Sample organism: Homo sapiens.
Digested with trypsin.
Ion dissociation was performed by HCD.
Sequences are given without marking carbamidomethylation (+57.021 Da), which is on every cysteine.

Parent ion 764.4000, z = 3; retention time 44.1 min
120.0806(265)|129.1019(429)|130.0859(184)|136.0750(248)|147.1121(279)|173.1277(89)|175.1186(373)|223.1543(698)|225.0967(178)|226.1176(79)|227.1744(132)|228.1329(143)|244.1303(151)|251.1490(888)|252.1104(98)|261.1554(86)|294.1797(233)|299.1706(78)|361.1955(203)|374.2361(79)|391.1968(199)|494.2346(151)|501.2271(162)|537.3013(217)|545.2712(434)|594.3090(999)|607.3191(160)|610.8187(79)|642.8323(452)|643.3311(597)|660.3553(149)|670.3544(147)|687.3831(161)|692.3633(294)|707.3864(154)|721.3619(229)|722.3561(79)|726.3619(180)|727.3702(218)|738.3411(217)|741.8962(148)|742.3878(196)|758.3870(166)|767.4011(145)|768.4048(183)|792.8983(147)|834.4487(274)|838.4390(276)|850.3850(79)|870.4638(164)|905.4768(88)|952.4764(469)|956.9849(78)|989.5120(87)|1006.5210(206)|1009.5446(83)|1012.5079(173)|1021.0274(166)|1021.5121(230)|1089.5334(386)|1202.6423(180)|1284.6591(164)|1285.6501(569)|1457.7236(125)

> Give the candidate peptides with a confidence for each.
HLQDINIATPVHNMLPGHQR - firm

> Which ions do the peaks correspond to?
{"175.1186": "y1", "223.1543": "a2", "228.1329": "int(IN)", "251.1490": "b2", "252.1104": "int(HN)", "299.1706": "int(NIA)", "361.1955": "b3-H2O", "494.2346": "b4", "545.2712": "y9++", "594.3090": "y5", "607.3191": "b5", "643.3311": "y11++", "670.3544": "b12++", "707.3864": "y6", "721.3619": "b6", "727.3702": "b13++", "758.3870": "p-H2O+++", "792.8983": "b14++", "834.4487": "b7", "838.4390": "y7", "905.4768": "b8", "952.4764": "y8", "956.9849": "y17++", "989.5120": "b9-NH3", "1006.5210": "b9", "1012.5079": "y18-NH3++", "1021.0274": "y18++", "1089.5334": "y9", "1202.6423": "b11", "1285.6501": "y11", "1457.7236": "y13"}

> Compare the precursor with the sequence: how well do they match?
The calculated m/z is 764.3990, so the error is +1.3 ppm.